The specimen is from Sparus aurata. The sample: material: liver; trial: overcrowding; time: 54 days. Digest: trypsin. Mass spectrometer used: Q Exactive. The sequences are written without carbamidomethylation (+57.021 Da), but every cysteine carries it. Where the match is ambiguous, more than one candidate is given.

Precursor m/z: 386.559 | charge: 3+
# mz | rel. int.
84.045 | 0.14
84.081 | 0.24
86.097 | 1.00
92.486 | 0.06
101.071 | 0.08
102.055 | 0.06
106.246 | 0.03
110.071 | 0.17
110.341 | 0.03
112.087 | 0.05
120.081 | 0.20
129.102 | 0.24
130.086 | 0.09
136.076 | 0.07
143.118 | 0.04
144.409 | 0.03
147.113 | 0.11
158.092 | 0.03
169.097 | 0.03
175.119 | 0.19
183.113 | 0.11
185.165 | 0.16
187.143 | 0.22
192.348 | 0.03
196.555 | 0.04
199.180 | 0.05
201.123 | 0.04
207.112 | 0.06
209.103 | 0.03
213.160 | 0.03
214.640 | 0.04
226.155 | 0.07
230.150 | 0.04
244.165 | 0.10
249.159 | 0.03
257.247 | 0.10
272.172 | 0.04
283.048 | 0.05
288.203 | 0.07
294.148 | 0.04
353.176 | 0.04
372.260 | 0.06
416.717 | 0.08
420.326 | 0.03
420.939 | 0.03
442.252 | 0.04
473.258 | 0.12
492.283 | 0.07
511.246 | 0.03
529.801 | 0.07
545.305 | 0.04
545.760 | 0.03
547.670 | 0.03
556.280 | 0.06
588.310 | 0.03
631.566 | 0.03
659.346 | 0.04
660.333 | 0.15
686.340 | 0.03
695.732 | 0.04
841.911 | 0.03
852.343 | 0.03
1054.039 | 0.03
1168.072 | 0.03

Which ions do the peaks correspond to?
y(1) +R = 175.119, y(2) +P = 272.172, y(3)++ +R = 214.640, y(7)++ = 416.717, y(8)++ +I = 473.258, y(9)++ +L = 529.801, b(2) +VL = 213.160, b(9)++ = 492.283, y(1)-NH3 = 158.092, a(2) = 185.165, imm(L/I) = 86.097, imm(R-NH3) = 112.087

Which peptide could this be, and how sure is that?
VLITTSDRPR (prob. 99%)

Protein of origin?
Ribosome production factor 1 (RPF1, A0A671YNW9), residues 154 to 163.

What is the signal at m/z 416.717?
m/z: 416.717 | Ion: y(7)++ | Description: the last 7 residues (TTSDRPR), charge 2+

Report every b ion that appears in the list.
b2 and b9.